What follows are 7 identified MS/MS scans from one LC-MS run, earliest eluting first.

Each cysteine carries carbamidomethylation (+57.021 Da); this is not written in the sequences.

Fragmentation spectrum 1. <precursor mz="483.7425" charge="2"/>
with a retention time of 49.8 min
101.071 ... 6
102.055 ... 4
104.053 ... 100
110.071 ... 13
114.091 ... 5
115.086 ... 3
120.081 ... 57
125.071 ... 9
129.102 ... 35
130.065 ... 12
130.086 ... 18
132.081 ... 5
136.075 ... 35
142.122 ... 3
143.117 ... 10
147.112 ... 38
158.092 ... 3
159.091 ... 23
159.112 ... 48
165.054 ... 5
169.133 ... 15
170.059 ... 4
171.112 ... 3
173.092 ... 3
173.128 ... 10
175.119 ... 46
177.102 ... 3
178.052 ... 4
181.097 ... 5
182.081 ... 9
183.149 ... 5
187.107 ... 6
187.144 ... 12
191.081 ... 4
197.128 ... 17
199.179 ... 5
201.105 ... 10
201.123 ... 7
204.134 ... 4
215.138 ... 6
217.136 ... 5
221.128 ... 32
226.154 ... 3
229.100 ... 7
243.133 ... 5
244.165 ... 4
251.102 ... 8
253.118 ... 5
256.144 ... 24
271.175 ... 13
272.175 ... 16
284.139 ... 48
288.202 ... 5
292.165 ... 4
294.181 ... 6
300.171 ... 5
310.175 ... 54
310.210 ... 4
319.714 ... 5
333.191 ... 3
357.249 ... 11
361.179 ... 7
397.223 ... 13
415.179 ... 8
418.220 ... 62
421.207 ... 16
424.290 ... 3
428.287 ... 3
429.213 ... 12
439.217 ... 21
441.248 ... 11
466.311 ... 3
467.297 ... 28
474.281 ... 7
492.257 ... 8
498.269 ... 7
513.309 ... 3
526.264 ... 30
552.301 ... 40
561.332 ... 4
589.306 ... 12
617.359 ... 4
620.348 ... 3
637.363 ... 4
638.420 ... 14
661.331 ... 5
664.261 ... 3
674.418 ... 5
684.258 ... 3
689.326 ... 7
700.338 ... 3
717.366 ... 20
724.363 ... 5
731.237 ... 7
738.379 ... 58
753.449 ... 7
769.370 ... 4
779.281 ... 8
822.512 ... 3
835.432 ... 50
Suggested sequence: MPWIEYK
Chance of being right: 99%
Could also be: none in contention
Fragment matches: {"147.112": "y1", "310.175": "y2", "439.217": "y3", "552.301": "y4", "738.379": "y5", "835.432": "y6", "418.220": "y6²⁺", "229.100": "b2", "415.179": "b3", "129.102": "y1-H2O", "130.086": "y1-NH3", "292.165": "y2-H2O", "421.207": "y3-H2O", "361.179": "y5-NH3²⁺", "201.105": "a2", "397.223": "internal PWI", "429.213": "internal WIE", "526.264": "internal PWIE", "689.326": "internal PWIEY", "102.055": "imm. E", "104.053": "imm. M", "136.075": "imm. Y", "159.091": "imm. W"}

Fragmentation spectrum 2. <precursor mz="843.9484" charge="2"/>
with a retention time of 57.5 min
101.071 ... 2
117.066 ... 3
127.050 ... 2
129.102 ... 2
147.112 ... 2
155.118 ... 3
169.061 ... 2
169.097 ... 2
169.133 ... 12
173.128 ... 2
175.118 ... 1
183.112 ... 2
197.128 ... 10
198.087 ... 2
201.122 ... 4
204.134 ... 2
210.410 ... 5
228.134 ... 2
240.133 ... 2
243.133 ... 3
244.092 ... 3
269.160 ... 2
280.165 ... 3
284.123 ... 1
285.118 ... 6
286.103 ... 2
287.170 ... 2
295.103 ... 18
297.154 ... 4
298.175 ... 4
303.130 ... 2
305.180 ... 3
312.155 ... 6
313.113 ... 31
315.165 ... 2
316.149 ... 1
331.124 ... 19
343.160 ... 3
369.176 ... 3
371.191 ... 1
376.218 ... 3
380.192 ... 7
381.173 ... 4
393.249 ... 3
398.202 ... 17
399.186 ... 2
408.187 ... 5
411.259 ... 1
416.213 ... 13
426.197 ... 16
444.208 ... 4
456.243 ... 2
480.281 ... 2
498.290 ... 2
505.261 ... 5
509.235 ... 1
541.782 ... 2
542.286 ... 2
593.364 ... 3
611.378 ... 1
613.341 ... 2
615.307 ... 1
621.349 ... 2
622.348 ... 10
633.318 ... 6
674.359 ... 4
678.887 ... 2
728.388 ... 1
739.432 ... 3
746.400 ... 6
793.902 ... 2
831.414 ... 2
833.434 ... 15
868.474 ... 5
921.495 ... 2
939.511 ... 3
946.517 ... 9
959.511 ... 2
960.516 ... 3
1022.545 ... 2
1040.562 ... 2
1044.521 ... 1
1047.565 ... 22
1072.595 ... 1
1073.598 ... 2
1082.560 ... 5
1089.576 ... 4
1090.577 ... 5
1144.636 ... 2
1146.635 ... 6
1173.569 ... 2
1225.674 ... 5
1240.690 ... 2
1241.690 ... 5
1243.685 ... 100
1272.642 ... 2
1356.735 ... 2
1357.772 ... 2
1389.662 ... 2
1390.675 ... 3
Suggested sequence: EGGSIPVTLSLQEATGK
Chance of being right: 99%
Could also be: none in contention
Fragment matches: {"147.112": "y1", "204.134": "y2", "305.180": "y3", "376.218": "y4", "505.261": "y5", "633.318": "y6", "746.400": "y7", "833.434": "y8", "946.517": "y9", "1047.565": "y10", "1146.635": "y11", "1243.685": "y12", "622.348": "y12²⁺", "678.887": "y13²⁺", "244.092": "b3", "331.124": "b4", "444.208": "b5", "129.102": "y1-H2O", "287.170": "y3-H2O", "615.307": "y6-H2O", "728.388": "y7-H2O", "1225.674": "y12-H2O", "613.341": "y12-H2O²⁺", "169.061": "b2-H2O", "313.113": "b4-H2O", "426.197": "b5-H2O", "303.130": "a4", "416.213": "a5", "169.133": "internal PV-CO", "173.128": "internal SI-CO", "183.112": "internal SI-H2O", "197.128": "internal PV", "201.122": "internal SI", "280.165": "internal SIP-H2O", "298.175": "internal SIP", "315.165": "internal GGSI", "371.191": "internal LQE", "411.259": "internal IPVT", "498.290": "internal PVTLS", "611.378": "internal PVTLSL", "101.071": "imm. Q"}

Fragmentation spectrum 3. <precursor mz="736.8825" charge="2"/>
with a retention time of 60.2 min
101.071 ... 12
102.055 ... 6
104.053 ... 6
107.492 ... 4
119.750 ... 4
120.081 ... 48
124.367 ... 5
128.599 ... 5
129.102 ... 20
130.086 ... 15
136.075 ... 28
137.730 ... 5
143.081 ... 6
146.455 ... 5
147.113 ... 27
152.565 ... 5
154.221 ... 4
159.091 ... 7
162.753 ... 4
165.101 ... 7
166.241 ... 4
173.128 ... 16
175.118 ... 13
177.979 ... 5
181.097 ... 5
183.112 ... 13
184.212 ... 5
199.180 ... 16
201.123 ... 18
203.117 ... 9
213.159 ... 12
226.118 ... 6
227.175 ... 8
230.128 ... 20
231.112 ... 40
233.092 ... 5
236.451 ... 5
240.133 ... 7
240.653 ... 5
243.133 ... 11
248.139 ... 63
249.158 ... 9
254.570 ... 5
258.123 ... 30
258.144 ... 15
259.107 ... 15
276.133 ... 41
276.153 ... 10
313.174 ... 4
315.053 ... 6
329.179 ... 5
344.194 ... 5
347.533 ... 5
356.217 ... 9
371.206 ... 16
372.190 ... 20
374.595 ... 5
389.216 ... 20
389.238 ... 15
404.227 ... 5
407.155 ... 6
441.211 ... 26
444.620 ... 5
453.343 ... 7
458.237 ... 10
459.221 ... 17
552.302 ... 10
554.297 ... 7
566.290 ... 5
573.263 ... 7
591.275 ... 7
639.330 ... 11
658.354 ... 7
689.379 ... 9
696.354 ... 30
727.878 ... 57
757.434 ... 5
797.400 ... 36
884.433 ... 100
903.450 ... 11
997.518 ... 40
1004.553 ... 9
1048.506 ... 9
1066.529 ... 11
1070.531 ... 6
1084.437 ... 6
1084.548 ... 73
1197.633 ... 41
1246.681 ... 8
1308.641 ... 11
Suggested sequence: QFLSLSTGSYLEK
Chance of being right: 99%
Could also be: none in contention
Fragment matches: {"147.113": "y1", "276.153": "y2", "389.238": "y3", "552.302": "y4", "639.330": "y5", "696.354": "y6", "797.400": "y7", "884.433": "y8", "997.518": "y9", "276.133": "b2", "389.216": "b3", "129.102": "y1-H2O", "130.086": "y1-NH3", "258.144": "y2-H2O", "258.123": "b2-H2O", "259.107": "b2-NH3", "371.206": "b3-H2O", "372.190": "b3-NH3", "458.237": "b4-H2O", "459.221": "b4-NH3", "658.354": "b6-H2O", "903.450": "b9-H2O", "1308.641": "b12-H2O", "101.071": "a1", "248.139": "a2", "727.878": "precursor-H2O²⁺", "173.128": "internal LS-CO", "183.112": "internal LS-H2O", "201.123": "internal LS", "243.133": "internal LE", "102.055": "imm. E", "120.081": "imm. F", "136.075": "imm. Y"}

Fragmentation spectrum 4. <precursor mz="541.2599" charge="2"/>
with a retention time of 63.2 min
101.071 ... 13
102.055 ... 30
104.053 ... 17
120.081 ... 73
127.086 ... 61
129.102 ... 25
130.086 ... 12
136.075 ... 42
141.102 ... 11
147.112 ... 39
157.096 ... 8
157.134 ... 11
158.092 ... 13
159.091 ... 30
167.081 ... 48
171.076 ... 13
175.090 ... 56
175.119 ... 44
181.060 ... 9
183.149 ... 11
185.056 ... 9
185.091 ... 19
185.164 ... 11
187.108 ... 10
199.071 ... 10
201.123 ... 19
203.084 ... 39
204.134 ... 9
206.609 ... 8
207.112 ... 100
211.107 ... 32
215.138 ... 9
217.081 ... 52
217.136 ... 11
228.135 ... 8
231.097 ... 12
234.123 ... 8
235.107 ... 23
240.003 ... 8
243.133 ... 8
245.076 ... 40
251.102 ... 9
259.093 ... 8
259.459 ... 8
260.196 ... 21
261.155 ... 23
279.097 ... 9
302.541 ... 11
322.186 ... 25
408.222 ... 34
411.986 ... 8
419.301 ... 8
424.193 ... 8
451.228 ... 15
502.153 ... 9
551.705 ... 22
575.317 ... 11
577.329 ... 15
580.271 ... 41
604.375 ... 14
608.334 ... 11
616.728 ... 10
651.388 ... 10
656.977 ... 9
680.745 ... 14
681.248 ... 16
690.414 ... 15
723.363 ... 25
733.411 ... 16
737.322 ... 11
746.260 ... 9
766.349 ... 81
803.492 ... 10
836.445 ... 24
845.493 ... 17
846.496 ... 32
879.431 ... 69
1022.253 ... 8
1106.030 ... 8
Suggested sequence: AMLWEEFR
Chance of being right: 99%
Could also be: none in contention
Fragment matches: {"175.119": "y1", "322.186": "y2", "451.228": "y3", "580.271": "y4", "766.349": "y5", "879.431": "y6", "203.084": "b2", "158.092": "y1-NH3", "175.090": "a2", "102.055": "imm. E", "104.053": "imm. M", "120.081": "imm. F", "159.091": "imm. W"}

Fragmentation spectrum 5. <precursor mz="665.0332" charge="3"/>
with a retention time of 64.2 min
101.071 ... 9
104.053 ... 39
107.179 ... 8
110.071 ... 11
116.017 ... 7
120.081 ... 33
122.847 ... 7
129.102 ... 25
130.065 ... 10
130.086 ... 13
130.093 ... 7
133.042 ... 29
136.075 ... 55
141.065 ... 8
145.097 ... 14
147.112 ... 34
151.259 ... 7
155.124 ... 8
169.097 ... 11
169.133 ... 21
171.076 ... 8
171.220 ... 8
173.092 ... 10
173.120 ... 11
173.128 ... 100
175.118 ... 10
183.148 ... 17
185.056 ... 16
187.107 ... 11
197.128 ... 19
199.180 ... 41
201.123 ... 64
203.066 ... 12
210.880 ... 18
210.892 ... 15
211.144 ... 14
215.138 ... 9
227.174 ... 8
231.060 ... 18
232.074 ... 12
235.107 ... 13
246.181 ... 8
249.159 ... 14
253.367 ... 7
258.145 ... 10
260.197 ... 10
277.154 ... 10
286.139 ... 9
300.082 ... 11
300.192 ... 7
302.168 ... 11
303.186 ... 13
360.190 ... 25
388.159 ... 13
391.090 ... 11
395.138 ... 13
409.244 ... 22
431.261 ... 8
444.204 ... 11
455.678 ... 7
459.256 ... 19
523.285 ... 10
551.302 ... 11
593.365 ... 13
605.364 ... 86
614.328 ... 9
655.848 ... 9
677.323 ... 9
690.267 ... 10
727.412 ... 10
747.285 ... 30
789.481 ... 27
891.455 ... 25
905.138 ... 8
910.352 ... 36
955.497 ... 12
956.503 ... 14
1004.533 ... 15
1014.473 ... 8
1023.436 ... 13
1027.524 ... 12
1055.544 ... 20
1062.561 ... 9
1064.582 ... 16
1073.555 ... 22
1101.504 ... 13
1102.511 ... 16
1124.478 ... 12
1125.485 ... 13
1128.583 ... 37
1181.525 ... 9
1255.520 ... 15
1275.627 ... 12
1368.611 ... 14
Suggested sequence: LLSYHITTGSMAIPVYVK
Chance of being right: 99%
Could also be: none in contention
Fragment matches: {"147.112": "y1", "246.181": "y2", "409.244": "y3", "605.364": "y5", "303.186": "y5²⁺", "789.481": "y7", "1064.582": "y10", "227.174": "b2", "614.328": "b5", "727.412": "b6", "1073.555": "b10", "1275.627": "b12", "129.102": "y1-H2O", "130.086": "y1-NH3", "459.256": "b4-H2O", "1055.544": "b10-H2O", "199.180": "a2", "360.190": "internal PVY", "388.159": "internal SYH", "104.053": "imm. M", "110.071": "imm. H", "136.075": "imm. Y"}

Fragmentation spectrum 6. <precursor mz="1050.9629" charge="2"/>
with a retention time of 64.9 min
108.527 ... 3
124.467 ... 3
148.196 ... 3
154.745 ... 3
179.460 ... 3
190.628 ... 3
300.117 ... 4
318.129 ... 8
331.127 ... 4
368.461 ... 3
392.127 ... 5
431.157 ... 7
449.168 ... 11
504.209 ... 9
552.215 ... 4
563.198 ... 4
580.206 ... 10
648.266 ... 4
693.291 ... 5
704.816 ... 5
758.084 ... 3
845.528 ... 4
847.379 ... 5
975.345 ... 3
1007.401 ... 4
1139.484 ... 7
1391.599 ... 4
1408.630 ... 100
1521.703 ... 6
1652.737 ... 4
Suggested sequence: STEMMIPATYECPAGWTR
Chance of being right: 90%
Could also be: none in contention
Fragment matches: {"847.379": "y7", "1139.484": "y9", "1408.630": "y12", "704.816": "y12²⁺", "1521.703": "y13", "1652.737": "y14", "318.129": "b3", "449.168": "b4", "580.206": "b5", "693.291": "b6", "1391.599": "y12-NH3", "300.117": "b3-H2O", "431.157": "b4-H2O", "552.215": "a5", "392.127": "internal EMM"}

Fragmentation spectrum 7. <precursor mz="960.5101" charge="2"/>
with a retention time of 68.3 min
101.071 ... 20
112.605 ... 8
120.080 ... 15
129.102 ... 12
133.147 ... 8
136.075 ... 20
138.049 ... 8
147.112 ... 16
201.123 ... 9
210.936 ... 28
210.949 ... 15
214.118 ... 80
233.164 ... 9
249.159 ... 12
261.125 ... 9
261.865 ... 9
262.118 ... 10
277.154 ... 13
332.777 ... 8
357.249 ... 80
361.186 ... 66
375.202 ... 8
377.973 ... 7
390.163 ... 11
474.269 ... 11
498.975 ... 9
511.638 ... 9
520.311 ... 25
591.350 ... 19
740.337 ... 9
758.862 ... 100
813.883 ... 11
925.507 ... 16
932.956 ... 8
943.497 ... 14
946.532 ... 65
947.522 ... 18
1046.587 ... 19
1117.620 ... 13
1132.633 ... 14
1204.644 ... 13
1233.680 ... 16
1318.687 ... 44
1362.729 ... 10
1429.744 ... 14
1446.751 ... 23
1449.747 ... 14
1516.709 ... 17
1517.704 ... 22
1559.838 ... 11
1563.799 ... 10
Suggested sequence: VNFLQNSAVEQVAYPLK
Chance of being right: 90%
Could also be: none in contention
Fragment matches: {"147.112": "y1", "357.249": "y3", "520.311": "y4", "591.350": "y5", "947.522": "y8", "1046.587": "y9", "1117.620": "y10", "1204.644": "y11", "1318.687": "y12", "1446.751": "y13", "1559.838": "y14", "214.118": "b2", "361.186": "b3", "474.269": "b4", "129.102": "y1-H2O", "261.125": "internal YP", "262.118": "internal NF", "375.202": "internal NFL", "101.071": "imm. Q", "120.080": "imm. F", "136.075": "imm. Y"}

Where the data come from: Species of origin: Actinia fragacea. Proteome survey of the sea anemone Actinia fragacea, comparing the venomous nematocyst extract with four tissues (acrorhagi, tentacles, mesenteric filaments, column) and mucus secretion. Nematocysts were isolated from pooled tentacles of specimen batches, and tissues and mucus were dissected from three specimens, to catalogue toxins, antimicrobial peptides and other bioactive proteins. Sample conditions: material: nematocysts; extract: SDT buffer protein extract, trypsin digest. Peptides were produced with trypsin as the protease. Recorded on Q Exactive HF.